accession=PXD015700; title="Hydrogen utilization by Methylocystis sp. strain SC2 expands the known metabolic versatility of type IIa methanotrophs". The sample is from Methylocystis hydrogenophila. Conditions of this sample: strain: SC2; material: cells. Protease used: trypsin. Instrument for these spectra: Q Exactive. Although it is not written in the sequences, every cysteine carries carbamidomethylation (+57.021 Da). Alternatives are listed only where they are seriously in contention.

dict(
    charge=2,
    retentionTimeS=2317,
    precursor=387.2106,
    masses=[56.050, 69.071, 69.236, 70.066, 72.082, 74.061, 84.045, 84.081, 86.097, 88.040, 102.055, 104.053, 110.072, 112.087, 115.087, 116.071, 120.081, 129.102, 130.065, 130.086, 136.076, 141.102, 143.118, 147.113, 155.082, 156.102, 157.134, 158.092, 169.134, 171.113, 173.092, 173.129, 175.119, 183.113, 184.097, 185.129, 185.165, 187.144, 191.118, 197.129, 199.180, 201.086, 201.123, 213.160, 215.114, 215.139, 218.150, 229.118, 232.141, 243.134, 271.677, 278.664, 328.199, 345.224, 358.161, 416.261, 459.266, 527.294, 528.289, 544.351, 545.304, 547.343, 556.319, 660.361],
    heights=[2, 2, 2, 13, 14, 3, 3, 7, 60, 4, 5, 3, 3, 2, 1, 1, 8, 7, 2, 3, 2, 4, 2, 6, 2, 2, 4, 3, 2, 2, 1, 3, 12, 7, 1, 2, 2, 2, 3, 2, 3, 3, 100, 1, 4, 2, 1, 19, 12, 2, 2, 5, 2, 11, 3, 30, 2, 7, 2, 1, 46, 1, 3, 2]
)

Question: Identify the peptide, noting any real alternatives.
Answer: {"DLEALGR": "98%"}

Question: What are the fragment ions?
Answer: 84.045 -> E-H2O immonium, 86.097 -> L/I immonium, 88.040 -> a1, 102.055 -> E immonium, 112.087 -> R-NH3 immonium, 143.118 -> internal-LG-CO, 157.134 -> internal-AL-CO, 158.092 -> y1-NH3, 171.113 -> internal-LG, 173.092 -> internal-EA-CO, 175.119 -> y1, 185.129 -> internal-AL, 201.086 -> internal-EA, 201.123 -> a2, 215.114 -> y2-NH3, 215.139 -> internal-LE-CO, 229.118 -> b2, 232.141 -> y2, 243.134 -> internal-LE, 328.199 -> y3-NH3, 345.224 -> y3, 358.161 -> b3, 416.261 -> y4, 527.294 -> y5-H2O, 545.304 -> y5

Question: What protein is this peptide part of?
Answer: Phosphate-specific transport system accessory protein PhoU (phoU, A0A9W6GR60, Methylocystis echinoides), residues 12 to 18 (not unique: other genes encoding it, 1).

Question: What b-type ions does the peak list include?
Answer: b2 and b3.

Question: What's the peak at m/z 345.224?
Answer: The peak at m/z 345.224 is the ion y3, which here means the last 3 residues (LGR), charge 1+.

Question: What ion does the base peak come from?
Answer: You are looking at a2 at m/z 201.123, which corresponds to the first 2 residues (DL), charge 1+, minus CO.